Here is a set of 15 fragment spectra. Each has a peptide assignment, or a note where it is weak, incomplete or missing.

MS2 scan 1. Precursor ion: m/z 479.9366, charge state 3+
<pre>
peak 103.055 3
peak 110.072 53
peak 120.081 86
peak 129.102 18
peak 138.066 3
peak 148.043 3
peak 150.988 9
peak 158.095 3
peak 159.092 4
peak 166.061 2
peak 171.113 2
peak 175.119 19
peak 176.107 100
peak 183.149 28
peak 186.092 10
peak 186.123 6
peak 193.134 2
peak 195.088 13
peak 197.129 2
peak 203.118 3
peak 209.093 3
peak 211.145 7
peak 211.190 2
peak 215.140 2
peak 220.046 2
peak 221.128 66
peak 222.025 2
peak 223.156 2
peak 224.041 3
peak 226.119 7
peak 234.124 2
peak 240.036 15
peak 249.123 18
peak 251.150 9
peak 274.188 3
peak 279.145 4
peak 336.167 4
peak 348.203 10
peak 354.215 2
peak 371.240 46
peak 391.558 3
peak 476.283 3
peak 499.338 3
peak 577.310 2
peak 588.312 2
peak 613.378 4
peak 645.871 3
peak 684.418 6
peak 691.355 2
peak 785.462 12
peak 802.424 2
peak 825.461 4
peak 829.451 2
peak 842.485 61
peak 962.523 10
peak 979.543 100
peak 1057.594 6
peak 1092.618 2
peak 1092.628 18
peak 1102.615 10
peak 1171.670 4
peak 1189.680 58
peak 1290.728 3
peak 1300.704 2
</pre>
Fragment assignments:
- 979.54: y9
- 120.08: imm. F
- 221.13: a2
- 842.49: y8
- 1189.68: y11
- 110.07: imm. H
- 371.24: y3
- 183.15: int. PL-CO
- 175.12: y1
- 1092.63: y10
- 249.12: b2
- 195.09: int. HG
- 785.46: y7
- 962.52: y9-NH3
- 348.20: int. PLH
- 251.15: int. LH
- 211.15: int. PL
- 684.42: y6
- 186.12: y3^2+
- 1171.67: y11-H2O
- 825.46: y8-NH3
- 613.38: y5
- 499.34: y4
- 274.19: y2
- 645.87: y12^2+
- 1290.73: y12
- 197.13: int. PV
- 577.31: int. PLHGTA
- 223.16: int. LH-CO
- 354.22: y3-NH3
Best hit: FTPLHGTANKPVR
Conf.: 0.99
Lower-ranked matches: n/a
Mods: none; Chemical formula: C65H104N20O17; Matched intensity: 73%; Bond coverage: 12 of 12; Termini: one end was not made by the enzyme; Order taken from the database: none

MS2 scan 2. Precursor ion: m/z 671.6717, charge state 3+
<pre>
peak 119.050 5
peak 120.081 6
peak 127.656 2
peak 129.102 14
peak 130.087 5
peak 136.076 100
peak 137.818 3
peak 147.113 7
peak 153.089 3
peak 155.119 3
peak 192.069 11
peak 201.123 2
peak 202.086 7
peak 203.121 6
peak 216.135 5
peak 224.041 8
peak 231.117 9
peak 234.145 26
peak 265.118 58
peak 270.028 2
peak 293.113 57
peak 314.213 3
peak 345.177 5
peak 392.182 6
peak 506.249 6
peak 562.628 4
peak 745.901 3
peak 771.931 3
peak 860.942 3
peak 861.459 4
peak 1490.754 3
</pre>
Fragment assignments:
- 136.08: imm. Y
- 265.12: a2
- 293.11: b2
- 234.15: y2
- 129.10: y1-H2O
- 231.12: int. VM
- 147.11: y1
- 203.12: int. VM-CO
- 506.25: y4
- 392.18: b3
- 345.18: y3-H2O
- 130.09: y1-NH3
- 216.14: y2-H2O
- 745.90: y12^2+
Best hit: YEVMYIIRPNIDE(me)ESK
Conf.: 0.30
Lower-ranked matches: n/a

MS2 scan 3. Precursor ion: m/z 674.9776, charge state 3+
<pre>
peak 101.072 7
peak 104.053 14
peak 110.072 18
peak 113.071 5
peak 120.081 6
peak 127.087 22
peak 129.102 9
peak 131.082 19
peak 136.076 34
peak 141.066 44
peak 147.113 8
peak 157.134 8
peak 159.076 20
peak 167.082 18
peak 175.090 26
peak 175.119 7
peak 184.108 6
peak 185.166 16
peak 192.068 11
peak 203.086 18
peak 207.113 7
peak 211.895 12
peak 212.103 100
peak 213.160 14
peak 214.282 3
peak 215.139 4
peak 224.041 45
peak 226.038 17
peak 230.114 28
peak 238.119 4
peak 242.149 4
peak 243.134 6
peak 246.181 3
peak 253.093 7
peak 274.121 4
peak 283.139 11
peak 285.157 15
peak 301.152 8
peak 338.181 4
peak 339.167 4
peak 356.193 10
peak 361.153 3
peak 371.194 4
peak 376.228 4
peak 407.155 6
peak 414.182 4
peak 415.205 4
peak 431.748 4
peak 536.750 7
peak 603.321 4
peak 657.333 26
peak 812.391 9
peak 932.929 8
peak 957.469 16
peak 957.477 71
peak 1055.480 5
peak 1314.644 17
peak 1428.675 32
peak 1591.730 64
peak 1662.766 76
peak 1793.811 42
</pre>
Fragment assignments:
- 212.10: b3-H2O
- 1662.77: y14
- 957.48: y8
- 1591.73: y13
- 141.07: b2-H2O
- 1793.81: y15
- 136.08: imm. Y
- 1428.68: y12
- 230.11: b3
- 657.33: y11^2+
- 175.09: int. AM-CO
- 159.08: b2
- 131.08: a2
- 203.09: int. AM
- 104.05: imm. M
- 812.39: y6-NH3
- 932.93: y16^2+
- 301.15: y2-NH3
- 175.12: y1
- 101.07: imm. Q
- 536.75: y9^2+
- 407.16: int. YDQ
- 1055.48: y9-NH3
- 414.18: b5-H2O
- 415.21: y6^2+
- 603.32: y4
- 274.12: int. AMA
- 242.15: int. QI
- 361.15: b4
Best hit: GTAMAYDQIDGAPEERE(me)R
Conf.: 0.40
Lower-ranked matches: GTAMAYDQIDGAPEE(me)RER - 0.25; GTAMAYDQIDGAPEER(me)ER - 0.15
The site of the modification is ambiguous.

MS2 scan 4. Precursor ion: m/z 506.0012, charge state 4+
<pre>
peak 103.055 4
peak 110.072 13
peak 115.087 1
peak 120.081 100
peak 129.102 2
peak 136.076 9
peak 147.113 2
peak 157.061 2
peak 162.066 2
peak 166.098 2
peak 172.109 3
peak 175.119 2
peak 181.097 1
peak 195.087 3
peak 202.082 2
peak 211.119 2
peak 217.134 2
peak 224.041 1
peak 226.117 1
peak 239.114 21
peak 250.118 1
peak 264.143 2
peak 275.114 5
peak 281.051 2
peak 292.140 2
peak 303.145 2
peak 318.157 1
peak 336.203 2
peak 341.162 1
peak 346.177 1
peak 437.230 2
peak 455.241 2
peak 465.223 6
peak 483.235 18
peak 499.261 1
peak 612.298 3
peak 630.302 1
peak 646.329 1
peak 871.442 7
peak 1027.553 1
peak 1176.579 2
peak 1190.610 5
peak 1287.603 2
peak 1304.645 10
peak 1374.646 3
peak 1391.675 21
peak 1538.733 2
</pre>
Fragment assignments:
- 120.08: imm. F
- 1391.68: y10
- 239.11: b2
- 483.24: b4
- 110.07: imm. H
- 1304.65: y9
- 136.08: imm. Y
- 871.44: y6
- 465.22: b4-H2O
- 1190.61: y8
- 1374.65: y10-NH3
- 612.30: b5-H2O
- 172.11: y1-NH3
- 455.24: a4
- 211.12: a2
- 202.08: int. SN
- 1538.73: y11
- 336.20: y2
- 1287.60: y9-NH3
- 346.18: int. TPF
- 646.33: y4
- 226.12: int. PQ
- 499.26: y3
- 318.16: b3-H2O
- 630.30: b5
- 1027.55: y7
Best hit: HTPFFSNYRPQFYFR(me)
Conf.: 0.85
Lower-ranked matches: n/a
Mods: methylation on R15; Chemical formula: C99H129N25O22; Matched intensity: 85%; Bond coverage: 10 of 14; Order taken from the database: H1-T2, P3-F4, P10-Q11, F14-R15

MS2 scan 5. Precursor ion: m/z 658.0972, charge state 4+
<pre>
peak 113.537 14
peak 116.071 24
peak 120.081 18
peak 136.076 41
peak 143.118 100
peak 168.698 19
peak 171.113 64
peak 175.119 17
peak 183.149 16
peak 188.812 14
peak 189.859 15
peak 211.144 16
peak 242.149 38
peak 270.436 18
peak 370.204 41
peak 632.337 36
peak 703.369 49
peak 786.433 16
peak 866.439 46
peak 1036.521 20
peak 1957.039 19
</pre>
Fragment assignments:
- 143.12: a2
- 171.11: b2
- 703.37: y7
- 866.44: y8
- 370.20: b5
- 136.08: imm. Y
- 242.15: b3
- 632.34: y6
- 175.12: y1
- 183.15: int. PL-CO
- 211.14: int. PL
Best hit: AVAAGIVGVQVDGMDPLAVYAATAE(me)AR
Conf.: 0.35
Lower-ranked matches: n/a

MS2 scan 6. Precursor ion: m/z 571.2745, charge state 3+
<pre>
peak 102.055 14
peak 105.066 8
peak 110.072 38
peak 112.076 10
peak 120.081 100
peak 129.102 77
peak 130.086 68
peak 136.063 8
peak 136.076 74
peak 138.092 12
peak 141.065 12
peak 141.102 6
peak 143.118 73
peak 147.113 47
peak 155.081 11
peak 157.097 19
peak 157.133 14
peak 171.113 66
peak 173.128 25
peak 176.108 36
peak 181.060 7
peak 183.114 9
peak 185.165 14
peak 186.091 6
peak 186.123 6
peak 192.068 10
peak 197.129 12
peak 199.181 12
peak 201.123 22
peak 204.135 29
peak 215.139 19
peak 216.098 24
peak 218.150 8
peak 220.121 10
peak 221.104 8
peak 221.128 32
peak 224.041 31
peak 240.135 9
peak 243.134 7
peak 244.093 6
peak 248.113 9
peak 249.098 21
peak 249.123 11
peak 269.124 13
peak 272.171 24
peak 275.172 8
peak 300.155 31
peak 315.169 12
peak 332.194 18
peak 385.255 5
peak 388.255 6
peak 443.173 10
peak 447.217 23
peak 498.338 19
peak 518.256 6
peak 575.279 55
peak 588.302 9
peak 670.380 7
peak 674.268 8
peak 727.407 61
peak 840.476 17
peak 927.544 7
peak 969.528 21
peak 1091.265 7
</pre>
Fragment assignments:
- 120.08: imm. F
- 129.10: y1-H2O
- 136.08: imm. Y
- 130.09: y1-NH3
- 575.28: y7
- 147.11: y1
- 221.13: a2
- 204.14: y2
- 447.22: y5
- 332.19: y4
- 269.12: int. PGN
- 138.09: y3^2+
- 315.17: y4-NH3
- 249.12: b2
- 443.17: int. PGNC[+71.0371]
- 275.17: y3
- 674.27: b6-NH3
- 186.12: y2-H2O
- 244.09: int. GAN[+0.9840]
- 518.26: y6
Best hit: FTPGNC[+71.0371]YGLIGAN[+0.9840]GAGK
Conf.: 0.90
Lower-ranked matches: n/a

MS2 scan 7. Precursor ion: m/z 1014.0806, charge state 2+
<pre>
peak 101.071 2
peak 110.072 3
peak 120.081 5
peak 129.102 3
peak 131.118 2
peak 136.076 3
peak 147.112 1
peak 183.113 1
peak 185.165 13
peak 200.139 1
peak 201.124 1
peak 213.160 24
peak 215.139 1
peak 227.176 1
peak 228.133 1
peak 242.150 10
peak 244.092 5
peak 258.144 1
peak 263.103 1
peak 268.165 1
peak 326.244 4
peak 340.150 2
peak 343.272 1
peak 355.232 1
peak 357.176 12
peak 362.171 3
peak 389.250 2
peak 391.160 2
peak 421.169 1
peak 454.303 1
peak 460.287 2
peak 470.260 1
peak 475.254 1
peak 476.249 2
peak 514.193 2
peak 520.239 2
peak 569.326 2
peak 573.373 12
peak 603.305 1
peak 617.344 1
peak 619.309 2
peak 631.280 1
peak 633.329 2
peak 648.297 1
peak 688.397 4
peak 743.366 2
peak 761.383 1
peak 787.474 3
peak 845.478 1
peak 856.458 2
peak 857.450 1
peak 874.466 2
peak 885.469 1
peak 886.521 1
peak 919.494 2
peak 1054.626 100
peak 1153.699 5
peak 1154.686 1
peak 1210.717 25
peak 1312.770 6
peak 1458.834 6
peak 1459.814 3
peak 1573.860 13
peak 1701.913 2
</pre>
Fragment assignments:
- 1054.63: y10
- 1210.72: y12
- 213.16: b2
- 185.17: a2
- 1573.86: y15
- 573.37: y5
- 357.18: int. LQD
- 242.15: int. LQ
- 1458.83: y14
- 244.09: int. QD
- 120.08: imm. F
- 1153.70: y11
- 326.24: b3
- 688.40: y6
- 787.47: y7
- 101.07: imm. Q
- 391.16: int. QDF
- 569.33: b5
- 1701.91: y16
- 874.47: b8
- 389.25: y3
- 460.29: y4
- 856.46: b8-H2O
- 263.10: int. DF
- 227.18: int. IL
- 201.12: int. SL
- 454.30: b4
- 470.26: int. ILQD
- 421.17: int. DFTG
- 268.17: int. VPA
- 258.14: int. TGV
- 355.23: int. ILQ
- 183.11: int. SL-H2O
Best hit: VILQDFTGVPAVVDLASLR(me)
Conf.: 0.85
Lower-ranked matches: n/a
Mods: methylation on R19; Chemical formula: C93H155N23O27; Matched intensity: 82%; Bond coverage: 12 of 18; Order taken from the database: V1-I2, F6-T7, P10-V12, S17-R19

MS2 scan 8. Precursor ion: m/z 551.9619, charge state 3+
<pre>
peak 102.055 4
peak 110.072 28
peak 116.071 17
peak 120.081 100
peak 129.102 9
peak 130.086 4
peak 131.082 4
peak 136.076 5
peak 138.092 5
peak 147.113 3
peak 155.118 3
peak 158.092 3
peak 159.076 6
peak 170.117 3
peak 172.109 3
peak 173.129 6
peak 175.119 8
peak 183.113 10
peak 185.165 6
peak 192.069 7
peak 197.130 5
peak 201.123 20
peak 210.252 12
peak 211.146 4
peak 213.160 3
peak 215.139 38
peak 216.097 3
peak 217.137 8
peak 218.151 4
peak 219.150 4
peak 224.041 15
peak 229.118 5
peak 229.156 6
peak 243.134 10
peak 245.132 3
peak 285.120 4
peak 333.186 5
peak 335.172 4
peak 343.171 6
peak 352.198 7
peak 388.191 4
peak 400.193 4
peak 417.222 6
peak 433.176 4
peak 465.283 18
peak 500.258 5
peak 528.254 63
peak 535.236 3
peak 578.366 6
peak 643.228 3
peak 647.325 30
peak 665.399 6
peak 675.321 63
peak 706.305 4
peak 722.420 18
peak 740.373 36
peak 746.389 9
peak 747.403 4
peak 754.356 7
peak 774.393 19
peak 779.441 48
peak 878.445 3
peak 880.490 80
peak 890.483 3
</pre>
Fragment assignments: -
Best hit: none found

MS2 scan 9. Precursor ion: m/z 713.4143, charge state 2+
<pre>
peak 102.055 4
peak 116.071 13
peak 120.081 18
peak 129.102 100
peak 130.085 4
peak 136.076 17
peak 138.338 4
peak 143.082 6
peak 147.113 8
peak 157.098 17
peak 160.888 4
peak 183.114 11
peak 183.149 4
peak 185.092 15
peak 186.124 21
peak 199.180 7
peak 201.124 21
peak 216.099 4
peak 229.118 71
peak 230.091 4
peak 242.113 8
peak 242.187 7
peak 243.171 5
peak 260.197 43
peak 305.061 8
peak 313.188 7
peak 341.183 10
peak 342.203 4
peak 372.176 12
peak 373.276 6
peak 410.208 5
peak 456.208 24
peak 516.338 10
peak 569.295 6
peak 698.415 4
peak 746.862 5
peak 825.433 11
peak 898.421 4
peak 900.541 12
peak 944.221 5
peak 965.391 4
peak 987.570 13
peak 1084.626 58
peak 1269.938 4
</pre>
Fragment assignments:
- 229.12: b2
- 1084.63: y10
- 260.20: y2
- 456.21: int. PSGVD
- 201.12: a2
- 987.57: y9
- 372.18: int. DIE(me)
- 900.54: y8
- 341.18: int. PSGV
- 516.34: y4
- 242.11: int. PSG
- 242.19: y2-H2O
- 569.30: int. PSGVDI
- 243.17: y2-NH3
- 342.20: b3
Best hit: LDLPSGVDIE(me)IKL
Conf.: 0.85
Lower-ranked matches: n/a
Mods: methylation on E10; Chemical formula: C65H112N14O21; Matched intensity: 48%; Bond coverage: 6 of 12; Order taken from the database: L1-D2, G6-I9, E10-I11, K12-L13

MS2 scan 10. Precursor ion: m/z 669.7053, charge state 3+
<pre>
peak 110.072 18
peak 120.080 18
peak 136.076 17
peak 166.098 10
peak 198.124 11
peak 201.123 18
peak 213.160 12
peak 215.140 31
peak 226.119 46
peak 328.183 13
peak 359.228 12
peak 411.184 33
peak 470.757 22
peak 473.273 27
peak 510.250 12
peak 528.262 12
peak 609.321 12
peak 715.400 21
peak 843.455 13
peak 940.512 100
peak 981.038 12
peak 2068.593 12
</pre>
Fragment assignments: -
Best hit: unknown

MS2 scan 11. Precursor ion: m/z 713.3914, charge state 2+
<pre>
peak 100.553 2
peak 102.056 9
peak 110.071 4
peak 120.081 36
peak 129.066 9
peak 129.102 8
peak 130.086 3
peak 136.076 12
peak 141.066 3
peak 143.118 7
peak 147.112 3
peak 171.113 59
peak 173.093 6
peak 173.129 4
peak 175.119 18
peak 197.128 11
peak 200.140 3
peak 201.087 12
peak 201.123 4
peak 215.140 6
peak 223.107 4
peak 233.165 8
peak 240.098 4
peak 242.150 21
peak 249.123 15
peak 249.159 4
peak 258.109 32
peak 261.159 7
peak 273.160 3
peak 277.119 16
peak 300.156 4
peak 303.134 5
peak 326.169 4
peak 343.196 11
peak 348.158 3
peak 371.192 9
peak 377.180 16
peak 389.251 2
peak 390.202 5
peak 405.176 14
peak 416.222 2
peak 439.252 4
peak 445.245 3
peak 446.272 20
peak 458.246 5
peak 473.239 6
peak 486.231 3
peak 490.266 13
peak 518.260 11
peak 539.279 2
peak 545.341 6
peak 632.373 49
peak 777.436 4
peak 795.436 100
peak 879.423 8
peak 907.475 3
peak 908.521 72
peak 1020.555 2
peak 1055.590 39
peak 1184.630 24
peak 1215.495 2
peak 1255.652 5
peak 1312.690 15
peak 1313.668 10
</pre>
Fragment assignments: -
Best hit: not identified

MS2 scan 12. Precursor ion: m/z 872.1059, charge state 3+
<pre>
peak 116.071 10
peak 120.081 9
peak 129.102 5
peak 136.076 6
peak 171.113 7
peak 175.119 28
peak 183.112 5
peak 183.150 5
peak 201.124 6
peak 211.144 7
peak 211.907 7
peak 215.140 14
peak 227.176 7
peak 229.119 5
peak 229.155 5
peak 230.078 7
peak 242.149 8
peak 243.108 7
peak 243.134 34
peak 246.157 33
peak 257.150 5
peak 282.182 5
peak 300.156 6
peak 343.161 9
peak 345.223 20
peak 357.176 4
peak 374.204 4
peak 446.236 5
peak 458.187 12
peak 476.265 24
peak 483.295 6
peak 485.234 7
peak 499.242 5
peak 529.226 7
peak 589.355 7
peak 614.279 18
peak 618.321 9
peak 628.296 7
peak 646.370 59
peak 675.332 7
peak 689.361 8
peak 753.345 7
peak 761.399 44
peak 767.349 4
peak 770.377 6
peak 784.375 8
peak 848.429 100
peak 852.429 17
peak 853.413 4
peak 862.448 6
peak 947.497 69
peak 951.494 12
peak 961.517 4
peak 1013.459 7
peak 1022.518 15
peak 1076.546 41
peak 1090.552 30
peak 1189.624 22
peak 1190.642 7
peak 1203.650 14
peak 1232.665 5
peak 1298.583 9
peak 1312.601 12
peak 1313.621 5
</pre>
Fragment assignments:
- 848.43: y8
- 947.50: y9
- 646.37: y6
- 761.40: y7
- 1076.55: y10
- 243.13: b2
- 246.16: y2
- 175.12: y1
- 476.27: y4
- 1189.62: y11
- 345.22: y3
- 215.14: a2
- 458.19: int. DNID
- 1312.60: b12
- 343.16: int. DNI
- 784.38: b7
- 230.08: int. DN
- 243.11: int. NQ
- 589.36: y5
- 628.30: b5
- 227.18: int. IL
- 171.11: int. GL
- 485.23: b4
- 1013.46: b9
- 300.16: int. E(me)GV
- 201.12: int. ID-CO
- 229.12: int. ID
- 357.18: b3
- 767.35: b7-NH3
Best hit: IENQE(me)GVDNIDAILEVSDGLMVAR
Conf.: 0.45
Lower-ranked matches: IENQEGVD(me)NIDAILEVSDGLMVAR - 0.35
The site of the modification is ambiguous.

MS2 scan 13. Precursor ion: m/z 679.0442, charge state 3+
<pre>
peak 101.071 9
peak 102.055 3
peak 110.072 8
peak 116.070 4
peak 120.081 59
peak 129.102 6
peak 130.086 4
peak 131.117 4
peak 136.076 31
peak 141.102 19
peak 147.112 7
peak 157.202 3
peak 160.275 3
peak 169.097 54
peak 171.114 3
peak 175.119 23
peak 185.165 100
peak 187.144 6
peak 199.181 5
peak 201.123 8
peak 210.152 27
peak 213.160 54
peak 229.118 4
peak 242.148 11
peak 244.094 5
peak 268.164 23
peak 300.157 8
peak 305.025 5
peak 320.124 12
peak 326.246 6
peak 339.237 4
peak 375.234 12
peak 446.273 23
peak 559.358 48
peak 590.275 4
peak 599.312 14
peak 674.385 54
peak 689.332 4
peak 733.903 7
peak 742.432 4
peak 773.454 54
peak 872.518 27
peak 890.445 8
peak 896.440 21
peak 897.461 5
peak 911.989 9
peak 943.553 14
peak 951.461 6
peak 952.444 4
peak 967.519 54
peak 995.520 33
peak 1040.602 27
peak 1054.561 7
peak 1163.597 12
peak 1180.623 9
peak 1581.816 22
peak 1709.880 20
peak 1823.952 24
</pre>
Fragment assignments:
- 185.17: a2
- 120.08: imm. F
- 674.39: y6
- 773.45: y7
- 967.52: a9
- 169.10: int. PA
- 213.16: b2
- 559.36: y5
- 995.52: b9
- 1040.60: y10
- 872.52: y8
- 268.16: int. VPA
- 175.12: y1
- 446.27: y4
- 1581.82: y15
- 896.44: b8
- 1709.88: y16
- 141.10: int. PA-CO
- 943.55: y9
- 375.23: y3
- 1163.60: b11
- 242.15: int. LQ
- 101.07: imm. Q
- 911.99: y17^2+
- 300.16: int. DLA
- 201.12: int. SL
- 326.25: b3
- 229.12: int. DL
- 171.11: int. AV
Best hit: VILQDFTGVPAVVDLASLR, carrying a sodium ion in place of a proton (+21.982 Da) at an undetermined site
Conf.: 0.90
Lower-ranked matches: n/a

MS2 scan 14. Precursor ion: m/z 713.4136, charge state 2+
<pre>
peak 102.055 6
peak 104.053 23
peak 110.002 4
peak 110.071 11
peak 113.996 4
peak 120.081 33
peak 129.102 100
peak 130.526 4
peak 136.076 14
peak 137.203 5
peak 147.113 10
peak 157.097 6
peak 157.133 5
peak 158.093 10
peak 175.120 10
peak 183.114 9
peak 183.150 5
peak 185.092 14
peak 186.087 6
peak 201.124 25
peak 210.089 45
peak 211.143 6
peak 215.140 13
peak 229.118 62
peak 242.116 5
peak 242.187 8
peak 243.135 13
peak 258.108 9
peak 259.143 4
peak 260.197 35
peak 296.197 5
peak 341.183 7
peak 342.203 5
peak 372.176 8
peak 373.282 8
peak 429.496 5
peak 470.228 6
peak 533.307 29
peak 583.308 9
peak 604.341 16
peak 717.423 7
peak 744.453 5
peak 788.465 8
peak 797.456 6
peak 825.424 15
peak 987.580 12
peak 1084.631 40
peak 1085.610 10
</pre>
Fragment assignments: -
Best hit: none found

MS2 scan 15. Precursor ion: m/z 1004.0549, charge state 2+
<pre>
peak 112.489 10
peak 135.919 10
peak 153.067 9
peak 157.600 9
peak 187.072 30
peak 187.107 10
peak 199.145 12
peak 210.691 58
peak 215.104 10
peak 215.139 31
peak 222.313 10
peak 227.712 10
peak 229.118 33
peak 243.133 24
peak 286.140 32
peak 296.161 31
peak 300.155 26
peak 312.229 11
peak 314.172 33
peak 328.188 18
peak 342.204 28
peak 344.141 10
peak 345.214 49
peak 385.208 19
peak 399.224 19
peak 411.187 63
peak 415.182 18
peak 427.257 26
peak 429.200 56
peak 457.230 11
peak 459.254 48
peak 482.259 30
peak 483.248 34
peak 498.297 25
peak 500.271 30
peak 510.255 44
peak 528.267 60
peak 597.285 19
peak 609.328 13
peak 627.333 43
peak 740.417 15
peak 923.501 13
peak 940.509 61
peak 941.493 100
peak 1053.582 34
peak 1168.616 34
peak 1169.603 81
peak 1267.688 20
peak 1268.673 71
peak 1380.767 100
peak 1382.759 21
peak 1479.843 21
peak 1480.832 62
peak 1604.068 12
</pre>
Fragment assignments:
- 1380.77: y12
- 411.19: b4-H2O
- 940.51: y8
- 528.27: b5
- 429.20: b4
- 345.21: y3
- 459.25: y4
- 510.26: b5-H2O
- 627.33: b6
- 1053.58: y9
- 1168.62: y10
- 314.17: b3
- 229.12: int. DI
- 286.14: int. ADV
- 296.16: b3-H2O
- 215.14: a2
- 187.07: int. AD
- 500.27: a5
- 482.26: int. PQLE(me)
- 427.26: int. DVVL
- 300.16: int. LAD
- 243.13: b2
- 1479.84: y13
- 1267.69: y11
- 385.21: int. QLE(me)
- 399.22: int. LADV
- 328.19: y3-NH3
- 740.42: b7
- 609.33: b6-H2O
- 199.15: int. VV
- 312.23: int. VVL
- 187.11: int. DV-CO
- 215.10: int. DV
Best hit: ELADVVLVDIPQLE(me)NPTK
Conf.: 0.85
Lower-ranked matches: n/a
Mods: methylation on E14; Chemical formula: C90H151N21O30; Matched intensity: 64%; Bond coverage: 11 of 17; Order taken from the database: E1-L2, P11-E14, P16-K18

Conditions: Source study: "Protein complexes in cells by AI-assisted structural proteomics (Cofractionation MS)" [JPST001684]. The material is from Bacillus subtilis subsp. subtilis str. 168. The protein sample was treated with trypsin for digestion. The data come from Q Exactive.